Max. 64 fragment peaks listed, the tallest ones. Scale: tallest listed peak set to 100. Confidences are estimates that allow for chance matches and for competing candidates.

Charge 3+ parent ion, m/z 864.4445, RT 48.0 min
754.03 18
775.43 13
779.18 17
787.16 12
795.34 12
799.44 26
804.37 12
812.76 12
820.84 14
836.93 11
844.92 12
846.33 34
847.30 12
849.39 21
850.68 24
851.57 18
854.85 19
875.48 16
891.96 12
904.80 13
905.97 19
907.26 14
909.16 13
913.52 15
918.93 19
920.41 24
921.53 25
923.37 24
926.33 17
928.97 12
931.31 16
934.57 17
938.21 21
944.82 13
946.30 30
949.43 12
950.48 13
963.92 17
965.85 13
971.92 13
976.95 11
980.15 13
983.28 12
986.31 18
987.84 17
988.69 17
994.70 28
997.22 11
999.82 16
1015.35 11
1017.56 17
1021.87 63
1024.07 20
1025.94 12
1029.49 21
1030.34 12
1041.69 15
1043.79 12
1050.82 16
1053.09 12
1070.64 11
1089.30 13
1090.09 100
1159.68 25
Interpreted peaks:
875.48 y7
1159.68 y10 +GNI
920.41 y16²⁺
1041.69 y18²⁺ +EN
1090.09 y19²⁺ +P
994.70 b9
997.22 b18²⁺
Putative peptide: LNNAPENKLPNNLGNIFEFSFAK (prob. 90%)
Elemental formula: C118H179N31O35
Calculated monoisotopic mass: 2590.3180 Da
Mass error: -2.4 ppm
Share of listed intensity explained: 19%
Cleavages seen: 7 of 22
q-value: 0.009
Taxon: Mesomycoplasma hyopneumoniae
Residues the ladder does not order: L1-A4, E6-N7, K8-L9, P10-L13, G14-I16, F17-E18, F19-K23

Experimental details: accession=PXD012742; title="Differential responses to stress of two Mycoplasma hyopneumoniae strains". Organisms in this study: Mesomycoplasma hyopneumoniae J and Mesomycoplasma hyopneumoniae 7448. The study compares proteome responses to heat and oxidative stress between a pathogenic (7448) and a non-pathogenic (J) strain of Mycoplasma hyopneumoniae. Cultures of each strain were grown under control or stress conditions, with biological replicates each analysed twice by LC-MS/MS. Conditions of this sample: strain: 7448; treatment: control (no stress). Proteins were proteolysed with trypsin. Instrument: LTQ Orbitrap Elite; fragmentation: CID. Fragment masses are of low resolution, good to about 0.5 m/z.